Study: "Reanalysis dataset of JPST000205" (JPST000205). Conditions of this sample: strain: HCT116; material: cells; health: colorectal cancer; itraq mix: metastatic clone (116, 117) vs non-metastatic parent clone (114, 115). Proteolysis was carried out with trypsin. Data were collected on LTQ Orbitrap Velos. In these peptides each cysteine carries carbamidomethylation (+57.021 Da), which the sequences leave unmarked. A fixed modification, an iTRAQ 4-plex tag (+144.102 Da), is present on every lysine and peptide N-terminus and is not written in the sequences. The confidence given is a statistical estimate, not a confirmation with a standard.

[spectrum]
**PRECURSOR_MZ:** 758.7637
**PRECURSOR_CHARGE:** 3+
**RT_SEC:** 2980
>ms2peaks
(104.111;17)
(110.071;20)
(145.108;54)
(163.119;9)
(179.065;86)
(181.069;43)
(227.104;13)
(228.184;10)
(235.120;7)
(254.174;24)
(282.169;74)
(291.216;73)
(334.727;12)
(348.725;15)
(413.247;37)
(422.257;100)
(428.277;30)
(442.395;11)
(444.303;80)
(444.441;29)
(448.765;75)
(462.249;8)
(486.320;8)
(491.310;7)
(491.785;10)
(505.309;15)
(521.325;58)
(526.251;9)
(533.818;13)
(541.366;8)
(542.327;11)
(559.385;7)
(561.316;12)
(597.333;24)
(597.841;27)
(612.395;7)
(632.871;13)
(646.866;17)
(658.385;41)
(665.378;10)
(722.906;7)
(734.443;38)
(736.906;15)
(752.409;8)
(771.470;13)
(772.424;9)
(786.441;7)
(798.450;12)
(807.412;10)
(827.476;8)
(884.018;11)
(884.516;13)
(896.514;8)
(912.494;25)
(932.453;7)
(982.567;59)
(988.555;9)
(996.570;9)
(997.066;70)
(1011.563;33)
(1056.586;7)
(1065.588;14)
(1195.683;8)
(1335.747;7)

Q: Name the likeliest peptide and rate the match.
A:
* HPELADKNVPNLHVMK, 0.99

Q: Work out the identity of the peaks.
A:
* 110.071 = imm H
* 145.108 = whole tag
* 227.104 = int. PE
* 254.174 = a(1)
* 282.169 = b(1)
* 291.216 = y(1)
* 422.257 = y(2)
* 462.249 = int. PNLH
* 486.320 = int. KNV
* 491.785 = y(7)++
* 521.325 = y(3)
* 526.251 = int. PELAD
* 561.316 = int. PNLHV
* 597.333 = b(8)++
* 646.866 = b(9)++
* 658.385 = y(4)
* 734.443 = y(10)++
* 752.409 = b(11)++
* 771.470 = y(5)
* 798.450 = int. PELADK
* 807.412 = b(6)
* 827.476 = y(12)++
* 884.018 = y(13)++
* 884.516 = y(13)++ iso1
* 982.567 = y(7)
* 988.555 = y(15)-NH3++
* 997.066 = y(15)++
* 1195.683 = y(9)

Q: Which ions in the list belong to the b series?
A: b1, b6, b8, b9 and b11.

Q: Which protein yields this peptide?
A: Putative ribosomal protein eS10-like (RPS10P5, Q9NQ39), residues 32 to 47; it is shared, with other genes numbering 1.

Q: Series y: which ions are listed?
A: y1, y2, y3, y4, y5, y7, y9, y10, y12, y13 and y15.

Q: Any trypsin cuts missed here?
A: After K7; 1 in total.